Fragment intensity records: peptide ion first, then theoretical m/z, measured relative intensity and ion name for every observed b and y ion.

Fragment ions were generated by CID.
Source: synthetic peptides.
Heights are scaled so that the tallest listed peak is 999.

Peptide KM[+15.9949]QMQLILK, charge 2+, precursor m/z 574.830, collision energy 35
260.1969 ... 416 "y2"
276.1376 ... 166 "b2"
373.2809 ... 166 "y3"
388.6933 ... 83 "b6++"
445.2354 ... 166 "b7++"
486.3650 ... 250 "y4"
501.7774 ... 166 "b8++"
510.7827 ... 749 "y8++"
535.2367 ... 416 "b4"
614.4236 ... 166 "y5"
663.2953 ... 83 "b5"
745.4641 ... 250 "y6"
776.3793 ... 333 "b6"
873.5226 ... 583 "y7"
889.4634 ... 749 "b7"
1002.5475 ... 500 "b8"
1020.5580 ... 999 "y8"

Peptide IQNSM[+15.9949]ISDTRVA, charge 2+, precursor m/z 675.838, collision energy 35
242.1499 ... 220 "b2"
345.2245 ... 176 "y3"
356.1928 ... 66 "b3"
443.2249 ... 66 "b4"
446.2722 ... 604 "y4"
454.7289 ... 11 "y8++"
498.2449 ... 33 "y9++"
555.2664 ... 88 "y10++"
561.2991 ... 285 "y5"
581.7797 ... 801 "b10++"
590.2603 ... 154 "b5"
619.2957 ... 307 "y11++"
631.3139 ... 999 "b11++"
648.3311 ... 758 "y6"
703.3444 ... 220 "b6"
761.4152 ... 406 "y7"
790.3763 ... 55 "b7"
905.4033 ... 307 "b8"
908.4506 ... 154 "y8"
995.4826 ... 285 "y9"
1006.4510 ... 88 "b9"
1109.5255 ... 889 "y10"
1162.5521 ... 66 "b10"

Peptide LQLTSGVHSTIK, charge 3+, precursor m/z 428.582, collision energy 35
242.1499 ... 140 "b2"
355.2340 ... 20 "b3"
414.7323 ... 50 "y8++"
418.7349 ... 20 "b8++"
448.2766 ... 10 "y4"
456.2816 ... 10 "b4"
465.2562 ... 90 "y9++"
512.7747 ... 60 "b10++"
521.7982 ... 999 "y10++"
585.3355 ... 50 "y5"
828.4574 ... 20 "y8"